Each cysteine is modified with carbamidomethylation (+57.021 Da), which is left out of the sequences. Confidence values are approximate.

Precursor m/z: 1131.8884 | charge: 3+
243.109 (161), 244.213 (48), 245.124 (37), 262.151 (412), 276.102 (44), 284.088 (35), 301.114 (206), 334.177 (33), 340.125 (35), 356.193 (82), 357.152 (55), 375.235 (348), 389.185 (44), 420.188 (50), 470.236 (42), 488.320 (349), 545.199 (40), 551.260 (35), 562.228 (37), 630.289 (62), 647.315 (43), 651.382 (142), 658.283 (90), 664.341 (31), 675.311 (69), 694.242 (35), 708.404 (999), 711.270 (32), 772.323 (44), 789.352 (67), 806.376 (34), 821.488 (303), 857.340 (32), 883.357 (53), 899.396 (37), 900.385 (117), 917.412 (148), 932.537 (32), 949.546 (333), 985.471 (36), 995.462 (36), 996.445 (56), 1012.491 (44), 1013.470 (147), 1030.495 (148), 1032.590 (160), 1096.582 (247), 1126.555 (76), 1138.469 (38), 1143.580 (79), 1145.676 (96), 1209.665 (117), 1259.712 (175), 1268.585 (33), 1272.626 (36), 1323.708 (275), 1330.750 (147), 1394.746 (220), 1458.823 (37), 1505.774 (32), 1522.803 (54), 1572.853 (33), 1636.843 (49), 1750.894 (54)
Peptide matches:
#1 ANDFGGLNQIIEENQNNQANLM(ox)QIGYLLSR, 99%
Calculated monoisotopic mass: 3392.6419 Da; Bond coverage: 22 of 29; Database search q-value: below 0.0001; Protein match: 19S cap proteasome S2 subunit (EHI_198010, C4MB71); Precursor neutral mass: 3392.643 Da; Stretches of unproven order: A1-D3, F4-G6, E13-Q15, S29-R30
Annotation: 243.11 = internal NQ; 245.12 = y2-NH3; 262.15 = y2; 276.10 = internal M(ox)Q; 284.09 = b3-NH3; 301.11 = b3; 334.18 = internal IGY; 356.19 = internal LNQ; 357.15 = internal NQN; 375.24 = y3; 389.19 = internal LM(ox)Q; 488.32 = y4; 545.20 = b6-NH3; 562.23 = b6; 647.32 = a7; 651.38 = y5; 658.28 = b7-NH3; 675.31 = b7; 708.40 = y6; 772.32 = b8-NH3; 789.35 = b8; 821.49 = y7; 899.40 = b9-H2O; 900.39 = b9-NH3; 917.41 = b9; 949.55 = y8; 1012.49 = b10-H2O; 1013.47 = b10-NH3; 1030.50 = b10; 1032.59 = y9-CH4SO; 1096.58 = y9; 1126.56 = b11-NH3; 1143.58 = b11; 1145.68 = y10-CH4SO; 1209.67 = y10; 1259.71 = y11-CH4SO; 1272.63 = b12; 1323.71 = y11; 1330.75 = y12-CH4SO; 1394.75 = y12; 1505.77 = y13-NH3; 1522.80 = y13; 1572.85 = y14-CH4SO; 1636.84 = y14; 1750.89 = y15

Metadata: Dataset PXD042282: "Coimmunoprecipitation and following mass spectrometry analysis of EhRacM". Taxon: Entamoeba histolytica HM-1:IMSS. Protein digestion was performed with trypsin. Instrument | Orbitrap Fusion Lumos.